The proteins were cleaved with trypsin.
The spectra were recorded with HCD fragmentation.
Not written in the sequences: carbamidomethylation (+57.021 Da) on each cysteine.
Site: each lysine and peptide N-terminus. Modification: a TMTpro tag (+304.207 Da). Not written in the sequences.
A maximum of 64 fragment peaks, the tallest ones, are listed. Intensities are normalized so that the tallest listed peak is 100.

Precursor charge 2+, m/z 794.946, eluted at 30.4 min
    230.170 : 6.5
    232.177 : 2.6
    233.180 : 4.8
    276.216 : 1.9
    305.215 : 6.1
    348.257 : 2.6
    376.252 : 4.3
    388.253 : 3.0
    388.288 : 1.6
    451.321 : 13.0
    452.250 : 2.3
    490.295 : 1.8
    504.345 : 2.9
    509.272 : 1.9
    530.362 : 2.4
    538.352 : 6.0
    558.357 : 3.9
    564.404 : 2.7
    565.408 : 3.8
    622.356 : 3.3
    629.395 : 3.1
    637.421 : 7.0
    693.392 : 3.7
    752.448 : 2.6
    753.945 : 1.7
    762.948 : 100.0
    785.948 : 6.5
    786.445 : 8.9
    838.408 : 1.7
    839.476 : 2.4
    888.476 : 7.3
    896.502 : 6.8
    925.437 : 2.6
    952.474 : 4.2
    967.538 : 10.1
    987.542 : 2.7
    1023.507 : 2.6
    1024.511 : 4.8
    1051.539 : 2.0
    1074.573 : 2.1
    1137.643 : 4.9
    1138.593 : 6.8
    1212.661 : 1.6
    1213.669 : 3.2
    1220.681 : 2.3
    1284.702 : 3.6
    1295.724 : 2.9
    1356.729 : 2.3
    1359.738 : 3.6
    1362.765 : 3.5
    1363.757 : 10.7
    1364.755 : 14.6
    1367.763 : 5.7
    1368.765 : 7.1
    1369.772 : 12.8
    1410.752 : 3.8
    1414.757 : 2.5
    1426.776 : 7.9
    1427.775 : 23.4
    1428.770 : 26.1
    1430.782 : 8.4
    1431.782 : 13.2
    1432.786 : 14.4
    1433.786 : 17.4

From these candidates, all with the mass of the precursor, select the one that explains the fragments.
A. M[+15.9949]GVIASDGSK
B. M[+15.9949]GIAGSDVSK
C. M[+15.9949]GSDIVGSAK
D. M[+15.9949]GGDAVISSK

B, peptide M[+15.9949]GIAGSDVSK.

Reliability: almost certain
Explained peaks: 762.948 p-CH4SO(2+), 451.321 y1, 967.538 y7, 786.445 p-H2O(2+) M+1, 888.476 b7-CH4SO, 637.421 y3, 896.502 y6, 785.948 p-H2O(2+), 305.215 whole tag, 538.352 y2, 1137.643 y9, 952.474 b7, 558.357 b3-CH4SO, 693.392 b4, 622.356 b3, 629.395 b4-CH4SO, 987.542 b8-CH4SO, 752.448 y4, 839.476 y5, 452.250 b1, 1074.573 b9-CH4SO, 1051.539 b8, 509.272 b2